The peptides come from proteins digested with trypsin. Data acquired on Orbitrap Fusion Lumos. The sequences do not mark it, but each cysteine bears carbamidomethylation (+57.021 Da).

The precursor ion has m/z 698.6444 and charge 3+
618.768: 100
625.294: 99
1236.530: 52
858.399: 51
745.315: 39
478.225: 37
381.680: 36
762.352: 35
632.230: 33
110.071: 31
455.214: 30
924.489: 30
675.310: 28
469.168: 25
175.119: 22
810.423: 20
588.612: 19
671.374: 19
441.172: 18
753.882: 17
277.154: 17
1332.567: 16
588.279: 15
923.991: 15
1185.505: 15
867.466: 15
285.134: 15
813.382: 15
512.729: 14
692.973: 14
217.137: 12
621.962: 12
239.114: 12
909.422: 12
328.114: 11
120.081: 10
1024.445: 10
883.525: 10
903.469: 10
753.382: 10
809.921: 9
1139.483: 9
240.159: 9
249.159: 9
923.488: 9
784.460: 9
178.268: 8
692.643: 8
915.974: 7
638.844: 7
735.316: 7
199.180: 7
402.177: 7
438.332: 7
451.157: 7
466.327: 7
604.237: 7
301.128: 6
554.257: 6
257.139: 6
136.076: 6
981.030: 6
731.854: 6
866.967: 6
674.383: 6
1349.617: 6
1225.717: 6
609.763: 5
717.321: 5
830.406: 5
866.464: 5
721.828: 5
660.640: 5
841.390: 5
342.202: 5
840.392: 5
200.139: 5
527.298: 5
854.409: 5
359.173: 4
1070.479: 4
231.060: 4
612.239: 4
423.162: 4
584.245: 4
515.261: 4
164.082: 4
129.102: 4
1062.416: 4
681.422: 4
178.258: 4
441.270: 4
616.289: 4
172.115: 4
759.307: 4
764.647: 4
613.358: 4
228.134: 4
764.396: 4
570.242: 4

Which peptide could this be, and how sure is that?
* N(deam)DTHYLLPDDFHFSTDR | 99%

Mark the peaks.
618.77 is y10^2, 625.29 is y5, 1236.53 is y10, 858.40 is b7, 745.32 is b6, 478.23 is y4, 381.68 is y6^2, 762.35 is y6, 632.23 is b5, 110.07 is immonium H, 455.21 is y7^2, 675.31 is y11^2, 469.17 is b4, 175.12 is y1, 588.61 is y14^3 isotope, 441.17 is a4, 277.15 is int(YL), 1332.57 is b11, 588.28 is y14^3, 1185.51 is b10, 285.13 is int(FH), 813.38 is y13^2, 512.73 is y8^2, 692.97 is precursor-NH3^3, 621.96 is y15^3, 239.11 is int(TH), 909.42 is y7, 328.11 is int(PDD), 120.08 is immonium F, 1024.45 is y8, 1139.48 is y9, 249.16 is int(YL-CO), 692.64 is precursor-H2O^3, 735.32 is b12^2, 402.18 is int(THY), 451.16 is b4-H2O, 604.24 is a5, 301.13 is int(HY), 257.14 is int(FH-CO), 136.08 is immonium Y, 731.85 is y12^2, 1349.62 is y11, 609.76 is y10-H2O^2, 717.32 is a6, 830.41 is a7, 841.39 is b7-H2O isotope, 840.39 is b7-H2O, 527.30 is int(HYLL), 1070.48 is b9, 231.06 is b2, 612.24 is int(PDDFH), 584.25 is b10-H2O^2, 515.26 is int(THYL), 759.31 is int(PDDFHF), 570.24 is y9^2